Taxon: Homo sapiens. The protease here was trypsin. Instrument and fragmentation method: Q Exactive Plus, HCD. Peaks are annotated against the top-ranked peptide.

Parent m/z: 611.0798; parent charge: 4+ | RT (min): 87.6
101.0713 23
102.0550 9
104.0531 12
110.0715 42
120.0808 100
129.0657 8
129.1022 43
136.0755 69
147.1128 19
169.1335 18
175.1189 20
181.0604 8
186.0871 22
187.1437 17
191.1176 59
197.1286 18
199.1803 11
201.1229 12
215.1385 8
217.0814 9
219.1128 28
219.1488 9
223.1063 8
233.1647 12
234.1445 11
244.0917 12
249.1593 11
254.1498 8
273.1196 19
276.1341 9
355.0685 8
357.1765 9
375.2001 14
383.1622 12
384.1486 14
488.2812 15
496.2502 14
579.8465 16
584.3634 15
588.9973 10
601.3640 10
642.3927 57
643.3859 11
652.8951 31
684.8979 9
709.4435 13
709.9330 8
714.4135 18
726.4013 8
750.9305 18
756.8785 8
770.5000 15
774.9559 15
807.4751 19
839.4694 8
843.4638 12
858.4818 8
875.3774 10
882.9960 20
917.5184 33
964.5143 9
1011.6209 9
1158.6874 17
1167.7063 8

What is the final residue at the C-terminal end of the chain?
K = lysine.

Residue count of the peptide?
Number of residues: 21.

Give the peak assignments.
101.0713 = a1, 102.0550 = imm(E), 104.0531 = imm(M), 110.0715 = imm(H), 129.1022 = y1-H2O, 136.0755 = imm(Y), 147.1128 = y1, 234.1445 = y2, 273.1196 = b3, 383.1622 = b4-H2O, 384.1486 = b4-NH3, 496.2502 = b5-H2O, 584.3634 = y10++, 588.9973 = y15+++, 652.8951 = y11++, 709.4435 = y12++, 774.9559 = y13++, 839.4694 = y14++, 875.3774 = b8-H2O, 882.9960 = y15++, 964.5143 = y16++, 1167.7063 = y10

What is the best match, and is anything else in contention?
QSGQIYSEMIHNLLRPVLQSK
Match confidence: 0.99
Also possible: none found
Another precursor seems to contribute: KLWAYLTINQLLAER [z=3] - 175.1189 = y1, 375.2001 = y3, 488.2812 = y4, 601.3640 = y5, 843.4638 = y7